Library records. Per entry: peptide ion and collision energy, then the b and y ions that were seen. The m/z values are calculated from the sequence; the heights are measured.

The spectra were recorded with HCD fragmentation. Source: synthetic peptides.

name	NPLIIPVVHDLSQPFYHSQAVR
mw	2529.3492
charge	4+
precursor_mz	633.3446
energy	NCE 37
1104.558:999 y9;697.374:876 y6;560.315:817 y5;860.437:778 y7;325.187:635 b3;660.674:493 y17 3+;212.103:456 b2;552.783:449 y9 2+;842.913:427 y14 2+;175.119:422 y1
562.278:343 y14 3+;698.369:333 y18 3+;1007.506:292 y8;774.384:260 y13 2+;990.508:232 y17 2+;473.283:183 y4;892.447:180 y15 2+;438.271:179 b4;1319.649:178 y11;595.301:163 y15 3+
349.191:159 y6 2+;716.870:133 y12 2+
$$$$

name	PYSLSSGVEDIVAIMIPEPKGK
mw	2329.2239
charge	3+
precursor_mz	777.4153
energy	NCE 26
655.377:999 y6;899.502:350 y8;768.461:299 y7;261.123:295 b2;429.282:194 y4;1083.623:191 y10;1012.586:170 y9;348.155:146 b3;1148.547:130 b11;1318.652:120 b13
935.503:106 y18 2+;461.239:75 b4;204.134:70 y2;147.113:65 y1;328.192:64 y6 2+;848.471:61 y16 2+;1182.692:56 y11;542.315:56 y10 2+;548.271:50 b5;591.849:46 y11 2+
1247.615:40 b12;558.325:39 y5;506.797:35 y9 2+;450.255:32 y8 2+;635.304:30 b6
$$$$

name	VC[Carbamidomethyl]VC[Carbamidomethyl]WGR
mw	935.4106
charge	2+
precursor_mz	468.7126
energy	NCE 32
677.319:999 y5;578.250:657 y4;837.349:481 y6;260.106:397 b2;418.220:155 y3;419.178:90 y6 2+;232.140:86 y2;175.119:44 y1;359.175:29 b3;289.629:21 y4 2+
339.163:11 y5 2+;519.205:4 b4
$$$$

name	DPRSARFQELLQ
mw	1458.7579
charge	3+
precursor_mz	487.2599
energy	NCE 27
147.076:999 y1;600.810:693 b10 2+;657.352:689 b11 2+;544.268:324 b9 2+;260.160:164 y2;479.746:25 b8 2+;527.257:8 b5;373.245:4 y3;415.717:2 b7 2+;342.183:2 b6 2+
$$$$

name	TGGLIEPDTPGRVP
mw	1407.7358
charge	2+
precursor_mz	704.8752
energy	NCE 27
838.442:999 y8;967.484:430 y9;329.182:409 b4;442.266:217 b5;525.314:195 y5;571.309:192 b6;1080.568:186 y10;216.098:159 b3;626.362:147 y6;419.725:78 y8 2+
647.344:50 b13 2+;884.436:33 b9;116.071:31 y1;741.389:29 y7;597.809:22 b12 2+;215.139:22 y2;484.246:16 y9 2+;159.076:14 b2;1293.680:12 b13;668.361:12 b7
1194.611:10 b12;428.262:9 y4;783.388:6 b8;597.330:5 y11 2+;540.788:5 y10 2+;1250.674:4 y12;1193.652:4 y11;371.240:4 y3;625.841:4 y12 2+;654.351:2 y13 2+
$$$$